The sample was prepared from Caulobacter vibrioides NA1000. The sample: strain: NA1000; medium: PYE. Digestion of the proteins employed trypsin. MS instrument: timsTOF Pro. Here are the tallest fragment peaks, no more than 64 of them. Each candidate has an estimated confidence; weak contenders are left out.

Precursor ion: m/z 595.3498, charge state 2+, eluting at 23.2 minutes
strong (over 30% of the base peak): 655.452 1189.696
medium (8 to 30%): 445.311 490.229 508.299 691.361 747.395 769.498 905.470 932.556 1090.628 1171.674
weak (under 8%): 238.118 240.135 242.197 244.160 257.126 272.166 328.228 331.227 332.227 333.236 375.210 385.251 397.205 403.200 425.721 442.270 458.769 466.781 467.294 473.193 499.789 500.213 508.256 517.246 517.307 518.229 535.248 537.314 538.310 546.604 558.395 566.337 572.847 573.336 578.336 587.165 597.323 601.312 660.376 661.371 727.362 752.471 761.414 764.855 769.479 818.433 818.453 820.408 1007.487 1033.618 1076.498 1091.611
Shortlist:
- VGTYNPLLK(cam)K	0.70
- VGTYNPLLKK(cam)	0.05
- something unlisted	0.25
Localization is not certain.
Fragment assignments (best match): 240.135 b_3-H2O; 328.228 y_5++; 332.227 y_2; 385.251 y_6++; 403.200 b_4-H2O; 445.311 y_3; 466.781 y_7++; 508.299 y_8-H2O++; 517.246 b_5-H2O; 517.307 y_8++; 518.229 b_5-NH3; 535.248 b_5; 558.395 y_4; 655.452 y_5; 752.471 y_6-NH3; 769.498 y_6; 932.556 y_7; 1033.618 y_8; 1090.628 y_9; 1189.696 precursor